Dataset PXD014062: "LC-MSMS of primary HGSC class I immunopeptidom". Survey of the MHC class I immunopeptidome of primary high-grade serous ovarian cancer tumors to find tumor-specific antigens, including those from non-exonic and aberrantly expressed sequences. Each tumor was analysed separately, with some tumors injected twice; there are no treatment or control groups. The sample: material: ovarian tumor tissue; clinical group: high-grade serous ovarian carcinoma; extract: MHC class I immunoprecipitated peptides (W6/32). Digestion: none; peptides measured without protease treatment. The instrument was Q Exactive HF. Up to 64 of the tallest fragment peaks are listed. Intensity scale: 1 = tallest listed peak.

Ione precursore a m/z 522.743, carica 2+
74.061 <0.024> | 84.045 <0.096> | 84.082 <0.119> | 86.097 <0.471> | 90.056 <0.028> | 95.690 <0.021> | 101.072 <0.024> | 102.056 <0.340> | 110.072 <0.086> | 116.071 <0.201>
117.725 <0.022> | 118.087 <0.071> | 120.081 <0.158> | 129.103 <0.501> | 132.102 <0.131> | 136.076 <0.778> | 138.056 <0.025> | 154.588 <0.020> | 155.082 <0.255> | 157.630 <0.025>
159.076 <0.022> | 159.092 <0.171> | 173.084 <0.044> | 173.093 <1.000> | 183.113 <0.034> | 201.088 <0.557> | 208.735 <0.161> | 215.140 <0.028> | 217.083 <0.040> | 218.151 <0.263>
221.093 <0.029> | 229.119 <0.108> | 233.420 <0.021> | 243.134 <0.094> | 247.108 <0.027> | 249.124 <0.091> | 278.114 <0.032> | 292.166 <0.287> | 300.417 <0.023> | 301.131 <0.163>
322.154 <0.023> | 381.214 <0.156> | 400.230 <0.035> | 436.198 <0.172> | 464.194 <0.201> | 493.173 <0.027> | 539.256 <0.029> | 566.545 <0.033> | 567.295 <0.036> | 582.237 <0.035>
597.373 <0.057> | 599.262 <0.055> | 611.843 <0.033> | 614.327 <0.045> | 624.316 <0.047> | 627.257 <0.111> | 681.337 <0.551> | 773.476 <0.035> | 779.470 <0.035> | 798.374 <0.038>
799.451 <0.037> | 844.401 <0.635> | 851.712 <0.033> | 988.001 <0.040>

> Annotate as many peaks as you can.
90.06 = y1 +A, 218.15 = y2 +K, 381.21 = y3 +Y, 567.30 = y4 +W, 624.32 = y5 +G, 681.34 = y6 +G, 844.40 = y7 +Y, 201.09 = b2 +AE, 173.09 = a2, 221.09 = int(YG), 278.11 = int(YGG), 292.17 = int(YK), 301.13 = int(GGW), 464.19 = int(YGGW), 84.05 = E-H2O immonium, 84.08 = K-NH3 immonium, 102.06 = E immonium, 136.08 = Y immonium, 159.09 = W immonium

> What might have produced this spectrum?
1. AEYGGWYKA: 99%

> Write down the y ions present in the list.
y1, y2, y3, y4, y5, y6 and y7.

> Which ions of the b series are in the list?
b2.

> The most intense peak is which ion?
m/z 173.093 is a2: the first 2 residues (AE), charge 1+, minus CO.

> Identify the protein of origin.
Kinesin light chain 4 (KLC4, Q9NSK0), residues 447 to 455.